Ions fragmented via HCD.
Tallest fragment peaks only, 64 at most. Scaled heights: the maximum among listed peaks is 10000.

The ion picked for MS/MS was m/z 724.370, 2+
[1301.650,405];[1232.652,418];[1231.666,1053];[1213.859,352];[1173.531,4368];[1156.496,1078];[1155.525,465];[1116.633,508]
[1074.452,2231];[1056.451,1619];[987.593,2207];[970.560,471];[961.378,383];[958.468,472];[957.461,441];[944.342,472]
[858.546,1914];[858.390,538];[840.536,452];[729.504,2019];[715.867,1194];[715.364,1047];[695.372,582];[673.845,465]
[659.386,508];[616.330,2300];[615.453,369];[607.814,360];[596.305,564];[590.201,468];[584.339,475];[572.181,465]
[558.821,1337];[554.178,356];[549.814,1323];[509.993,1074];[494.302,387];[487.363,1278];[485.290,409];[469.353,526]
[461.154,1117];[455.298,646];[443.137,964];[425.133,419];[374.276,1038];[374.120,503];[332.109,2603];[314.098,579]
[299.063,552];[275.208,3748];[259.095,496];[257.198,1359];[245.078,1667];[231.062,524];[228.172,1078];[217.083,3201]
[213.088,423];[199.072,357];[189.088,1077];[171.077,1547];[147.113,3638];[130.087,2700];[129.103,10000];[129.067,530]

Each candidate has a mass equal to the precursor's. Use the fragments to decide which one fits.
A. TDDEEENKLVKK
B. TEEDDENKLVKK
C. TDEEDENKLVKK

A fits best. b and y ions matched: 21 for A, 12 for B and 15 for C.

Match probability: 99%
Fragment matches: 129.103 y1-H2O; 130.087 y1-NH3; 147.113 y1; 189.088 a2; 199.072 b2-H2O; 217.083 b2; 228.172 int(VK); 231.062 int(DD); 245.078 int(DE); 257.198 y2-H2O; 259.095 int(EE); 275.208 y2; 314.098 b3-H2O; 332.109 b3; 374.120 int(DEE); 374.276 y3; 443.137 b4-H2O; 455.298 int(NKLV); 461.154 b4; 469.353 y4-H2O; 485.290 y8-H2O^2; 487.363 y4; 494.302 y8^2; 549.814 y9-H2O^2; 558.821 y9^2; 572.181 b5-H2O; 590.201 b5; 607.814 y10-NH3^2; 615.453 y5; 616.330 y10^2; 673.845 y11^2; 715.364 p-H2O^2; 715.867 p-NH3^2; 729.504 y6; 840.536 y7-H2O; 858.546 y7; 944.342 b8-NH3; 961.378 b8; 970.560 y8-NH3; 987.593 y8; 1056.451 b9-H2O; 1074.452 b9; 1116.633 y9; 1155.525 b10-H2O; 1156.496 b10-NH3; 1173.531 b10; 1231.666 y10